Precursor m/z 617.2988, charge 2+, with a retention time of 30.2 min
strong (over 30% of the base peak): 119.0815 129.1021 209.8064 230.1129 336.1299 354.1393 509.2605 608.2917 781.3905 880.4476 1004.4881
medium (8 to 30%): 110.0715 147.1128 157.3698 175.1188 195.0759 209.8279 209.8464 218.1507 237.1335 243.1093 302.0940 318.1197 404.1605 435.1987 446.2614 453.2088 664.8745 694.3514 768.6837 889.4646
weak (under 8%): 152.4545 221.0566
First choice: ESHVSTMTVSR 99%
PTMs: none | Formula: C49H84N16O19S | Intensity explained: 49% | Backbone bonds with an ion: 5 of 10 | Residues the ladder does not order: E1-S2, T6-S10
Interpreted peaks: immonium H (110.0715); y1 (175.1188); internal-HV (237.1335); b3-18 (336.1299); b3 (354.1393); b4-18 (435.1987); b4 (453.2088); y9(2+) (509.2605); p-18(2+) (608.2917); y6 (694.3514); y7 (781.3905); y8 (880.4476)

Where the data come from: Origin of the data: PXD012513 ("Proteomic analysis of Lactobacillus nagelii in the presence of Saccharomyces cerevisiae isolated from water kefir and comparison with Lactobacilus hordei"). Label-free proteomics of water kefir lactic acid bacteria (Lactobacillus nagelii and Lactobacillus hordei) grown alone or in co-culture with Saccharomyces cerevisiae, to predict metabolic exchange between bacteria and yeast. Cultures were grown in water kefir medium for 10 h in triplicate; this dataset holds a single-culture L. hordei run. Recorded for this sample: organism: Liquorilactobacillus hordei; strain: TMW 1.1822; material: whole culture cells; treatment: none (single culture); time: 10 hour; medium: water kefir medium. The peptides come from proteins digested with trypsin. For these measurements the instrument was Q Exactive HF and fragmentation was done by HCD.